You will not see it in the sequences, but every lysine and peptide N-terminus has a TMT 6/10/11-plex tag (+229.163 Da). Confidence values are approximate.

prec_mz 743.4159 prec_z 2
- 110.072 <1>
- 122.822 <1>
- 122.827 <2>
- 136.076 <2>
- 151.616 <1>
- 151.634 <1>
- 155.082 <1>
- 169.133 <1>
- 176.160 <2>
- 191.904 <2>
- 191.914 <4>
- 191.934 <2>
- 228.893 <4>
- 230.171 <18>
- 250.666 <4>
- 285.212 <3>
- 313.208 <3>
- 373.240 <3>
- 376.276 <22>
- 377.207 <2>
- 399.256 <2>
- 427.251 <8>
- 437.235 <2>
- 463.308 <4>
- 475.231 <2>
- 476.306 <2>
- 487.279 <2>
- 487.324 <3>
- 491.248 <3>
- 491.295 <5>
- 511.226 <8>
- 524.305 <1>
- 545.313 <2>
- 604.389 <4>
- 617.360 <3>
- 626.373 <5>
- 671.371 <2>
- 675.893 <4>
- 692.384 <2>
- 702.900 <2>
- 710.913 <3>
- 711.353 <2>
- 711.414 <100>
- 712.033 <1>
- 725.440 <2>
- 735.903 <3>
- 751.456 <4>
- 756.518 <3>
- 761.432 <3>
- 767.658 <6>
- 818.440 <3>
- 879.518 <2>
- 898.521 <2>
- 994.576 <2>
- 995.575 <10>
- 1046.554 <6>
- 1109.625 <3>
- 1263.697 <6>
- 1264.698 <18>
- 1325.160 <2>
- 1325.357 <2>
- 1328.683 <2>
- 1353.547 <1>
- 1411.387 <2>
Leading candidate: M(ox)NPFFLDK (0.99)
Chemical formula: C64[13C]8H110N12[15N]2O17S
Mass error: +4.7 ppm
Intensity explained: 58%
Cleavages seen: 7 of 7
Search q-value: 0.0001
Precursor neutral mass: 1484.817 Da
Ion assignments: 376.28 y1 +K | 491.30 y2 +D | 604.39 y3 +L | 751.46 y4 +F | 898.52 y5 +F | 995.58 y6 +P | 1109.63 y7 +N | 377.21 b1 +M(ox) | 491.25 b2 +N | 427.25 b2-CH4SO | 524.31 b3-CH4SO | 671.37 b4-CH4SO | 818.44 b5-CH4SO | 1046.55 b7-CH4SO | 711.41 precursor-CH4SO^2 | 230.17 cleaved tag

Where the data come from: Organism: Lacticaseibacillus rhamnosus. Conditions of this sample: strain: BS-Pro-8 (KCTC 15876BP); material: bacterial vesicles (extracellular vesicles and cell-derived vesicles, pooled); method: TMT 6-plex, nano-LC C18, Orbitrap Exploris 480; tmt channels: extracellular vesicles and cell-derived vesicles. Digestion was done with trypsin. Frag. method: HCD.